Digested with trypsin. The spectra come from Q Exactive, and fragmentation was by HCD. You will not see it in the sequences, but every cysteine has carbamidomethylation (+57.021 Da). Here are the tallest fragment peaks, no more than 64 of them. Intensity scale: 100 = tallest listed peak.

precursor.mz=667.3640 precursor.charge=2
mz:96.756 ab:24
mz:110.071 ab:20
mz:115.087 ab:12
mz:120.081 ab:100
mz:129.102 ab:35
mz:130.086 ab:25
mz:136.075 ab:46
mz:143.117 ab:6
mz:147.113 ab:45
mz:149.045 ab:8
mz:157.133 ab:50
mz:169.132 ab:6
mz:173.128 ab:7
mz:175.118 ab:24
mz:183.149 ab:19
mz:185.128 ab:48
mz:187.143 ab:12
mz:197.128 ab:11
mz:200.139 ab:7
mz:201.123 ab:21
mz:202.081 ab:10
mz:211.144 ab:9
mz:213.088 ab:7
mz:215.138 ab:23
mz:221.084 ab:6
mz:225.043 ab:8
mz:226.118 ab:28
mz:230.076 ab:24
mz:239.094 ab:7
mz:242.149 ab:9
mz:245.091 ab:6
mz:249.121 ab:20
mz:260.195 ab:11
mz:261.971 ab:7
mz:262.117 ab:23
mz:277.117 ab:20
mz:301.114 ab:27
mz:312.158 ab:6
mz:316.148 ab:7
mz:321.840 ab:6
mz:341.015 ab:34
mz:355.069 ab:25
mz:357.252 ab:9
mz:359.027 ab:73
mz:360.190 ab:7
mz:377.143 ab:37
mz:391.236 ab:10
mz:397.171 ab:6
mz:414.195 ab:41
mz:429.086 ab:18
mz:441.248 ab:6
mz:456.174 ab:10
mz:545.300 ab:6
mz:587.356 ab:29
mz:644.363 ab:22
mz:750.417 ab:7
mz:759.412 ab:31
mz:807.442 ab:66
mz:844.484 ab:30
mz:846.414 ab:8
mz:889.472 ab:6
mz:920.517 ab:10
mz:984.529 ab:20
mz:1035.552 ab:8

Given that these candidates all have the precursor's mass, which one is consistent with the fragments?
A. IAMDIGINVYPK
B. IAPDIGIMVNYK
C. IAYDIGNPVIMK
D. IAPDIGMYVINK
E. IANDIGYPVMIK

E, i.e. IANDIGYPVMIK.

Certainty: 99%
Fragment ions:
147.11,y1
260.20,y2
391.24,y3
587.36,y5
750.42,y6
807.44,y7
920.52,y8
1035.55,y9
185.13,b2
414.20,b4
129.10,y1-H2O
130.09,y1-NH3
397.17,b4-NH3
157.13,a2
301.11,int(AND)
360.19,int(YPV)
441.25,int(PVMI)
136.08,imm Y